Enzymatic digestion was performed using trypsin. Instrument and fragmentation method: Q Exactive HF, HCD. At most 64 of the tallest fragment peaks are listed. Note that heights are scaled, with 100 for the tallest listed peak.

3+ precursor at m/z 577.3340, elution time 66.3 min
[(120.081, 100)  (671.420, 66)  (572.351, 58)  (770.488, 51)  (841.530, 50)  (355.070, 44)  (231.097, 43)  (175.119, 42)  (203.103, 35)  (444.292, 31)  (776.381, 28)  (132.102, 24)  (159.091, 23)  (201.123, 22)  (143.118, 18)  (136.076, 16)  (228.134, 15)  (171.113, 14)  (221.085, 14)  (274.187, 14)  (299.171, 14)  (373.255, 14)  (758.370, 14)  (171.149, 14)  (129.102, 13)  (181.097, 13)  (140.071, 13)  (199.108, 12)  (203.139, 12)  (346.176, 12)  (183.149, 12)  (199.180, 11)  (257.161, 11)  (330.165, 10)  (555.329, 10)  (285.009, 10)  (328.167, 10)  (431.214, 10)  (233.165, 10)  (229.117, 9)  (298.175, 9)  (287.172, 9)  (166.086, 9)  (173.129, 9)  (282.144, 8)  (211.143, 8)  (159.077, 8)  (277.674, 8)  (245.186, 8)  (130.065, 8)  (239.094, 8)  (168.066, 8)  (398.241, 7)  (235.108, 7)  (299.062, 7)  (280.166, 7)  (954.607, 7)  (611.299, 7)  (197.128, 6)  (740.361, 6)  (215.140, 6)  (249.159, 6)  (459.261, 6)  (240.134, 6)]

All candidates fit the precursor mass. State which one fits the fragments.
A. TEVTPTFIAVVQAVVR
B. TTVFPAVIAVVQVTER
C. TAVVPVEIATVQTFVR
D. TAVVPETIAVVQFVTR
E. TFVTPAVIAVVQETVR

A, peptide TEVTPTFIAVVQAVVR. The number of matched b and y ions is 13 for A, 2 for B, 2 for C, 1 for D and 2 for E.

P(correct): 99%
Annotation:
120.08	immonium F
671.42	y6
572.35	y5
770.49	y7
841.53	y8
231.10	b2
175.12	y1
203.10	a2
444.29	y4
776.38	b7
201.12	int VT
143.12	int AV-CO
228.13	int VQ
171.11	int AV
274.19	y2
299.17	int VQA
373.26	y3
758.37	b7-H2O
181.10	int TP-H2O
199.11	int TP
346.18	int PTF
257.16	y2-NH3
330.17	b3
555.33	y5-NH3
328.17	int PTF-H2O
431.21	b4
229.12	int EV
298.18	int VTP
173.13	int VT-CO
398.24	int AVVQ
280.17	int VTP-H2O
954.61	y9
611.30	b6-H2O
459.26	int PTFI